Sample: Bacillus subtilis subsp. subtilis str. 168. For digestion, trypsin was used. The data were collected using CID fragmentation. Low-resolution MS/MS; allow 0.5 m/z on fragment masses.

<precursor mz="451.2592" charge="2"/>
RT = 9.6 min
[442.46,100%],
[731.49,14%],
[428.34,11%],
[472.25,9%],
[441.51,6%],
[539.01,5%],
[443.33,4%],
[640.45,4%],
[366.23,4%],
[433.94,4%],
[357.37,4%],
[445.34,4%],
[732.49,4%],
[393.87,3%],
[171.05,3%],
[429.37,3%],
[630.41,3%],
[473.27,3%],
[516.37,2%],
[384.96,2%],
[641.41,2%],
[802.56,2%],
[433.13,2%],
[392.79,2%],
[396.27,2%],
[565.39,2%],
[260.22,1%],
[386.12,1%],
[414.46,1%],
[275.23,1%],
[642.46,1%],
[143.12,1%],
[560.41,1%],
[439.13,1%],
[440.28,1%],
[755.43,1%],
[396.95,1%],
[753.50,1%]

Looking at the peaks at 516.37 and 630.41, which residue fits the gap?
The residue mass of asparagine (N) is 114.04, which matches the gap of 114.04.

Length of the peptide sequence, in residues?
It has 9 residues.

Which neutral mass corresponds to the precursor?
The expression (m/z − 1.00728) × 2 evaluates to 900.504 Da.

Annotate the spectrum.
171.05 b2, 260.22 y2, 357.37 y7-H2O++, 366.23 y7++, 428.34 y4-NH3, 442.46 precursor-H2O++, 445.34 y4, 516.37 y5, 630.41 y6, 731.49 y7, 732.49 y7 iso1, 755.43 b8

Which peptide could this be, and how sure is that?
* VATNAGQIK 0.99